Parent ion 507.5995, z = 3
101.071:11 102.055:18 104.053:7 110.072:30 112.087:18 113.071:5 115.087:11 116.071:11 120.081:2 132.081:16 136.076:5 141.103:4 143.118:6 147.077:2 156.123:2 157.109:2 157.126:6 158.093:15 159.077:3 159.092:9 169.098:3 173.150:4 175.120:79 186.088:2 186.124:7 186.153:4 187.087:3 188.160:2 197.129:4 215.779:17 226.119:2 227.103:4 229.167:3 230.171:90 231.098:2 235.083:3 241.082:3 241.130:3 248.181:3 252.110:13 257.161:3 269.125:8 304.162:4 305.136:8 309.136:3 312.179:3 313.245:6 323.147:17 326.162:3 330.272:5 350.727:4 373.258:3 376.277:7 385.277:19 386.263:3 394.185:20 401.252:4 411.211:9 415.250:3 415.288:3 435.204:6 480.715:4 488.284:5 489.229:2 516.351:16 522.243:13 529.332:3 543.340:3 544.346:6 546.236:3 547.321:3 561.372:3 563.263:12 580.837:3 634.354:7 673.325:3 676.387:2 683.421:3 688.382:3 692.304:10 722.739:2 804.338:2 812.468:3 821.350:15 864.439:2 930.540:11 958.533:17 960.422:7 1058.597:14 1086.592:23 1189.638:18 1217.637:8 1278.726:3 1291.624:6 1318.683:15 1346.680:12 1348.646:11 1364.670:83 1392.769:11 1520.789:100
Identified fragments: y1 +R = 175.120, y2 +E = 304.162, y3 +M = 435.204, y4 +Q = 563.263, y5 +E = 692.304, y6 +E = 821.350, y7++ +R = 489.229, b2 +K(+229.16)W = 544.346, b3++ +R = 350.727, b4++ +E = 415.250, b5 +E = 958.533, b6 +Q = 1086.592, b7 +M = 1217.637, b8 +E = 1346.680, y1-H2O = 157.109, y1-NH3 = 158.093, y4-NH3 = 546.236, y7-NH3 = 960.422, y7-NH3++ = 480.715, b3-NH3 = 683.421, b4-NH3 = 812.468, a1 = 330.272, a2 = 516.351, a5 = 930.540, a6 = 1058.597, a7 = 1189.638, a8 = 1318.683, prec = 1520.789, Q immonium = 101.071, E immonium = 102.055, M immonium = 104.053, R-NH3 immonium = 112.087, W immonium = 159.092, cleaved tag = 230.171
Peptide call: K(+229.16)WREEQMER
P(correct): 75%
Other contenders: (+229.16)-KWREEQMER (20%)
Localization is not certain.
Protein match: Clathrin light chain A (CLTA, P09496) | Protein positions: 112-120 | Species: Homo sapiens

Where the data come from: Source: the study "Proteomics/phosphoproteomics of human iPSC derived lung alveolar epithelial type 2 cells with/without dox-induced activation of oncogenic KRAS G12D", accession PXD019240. The sample derives from Homo sapiens. Cleavage enzyme: trypsin. Instrument of acquisition: Q Exactive HF-X. Multiply charged fragments may be listed at their singly charged m/z, since the data were charge-deconvoluted.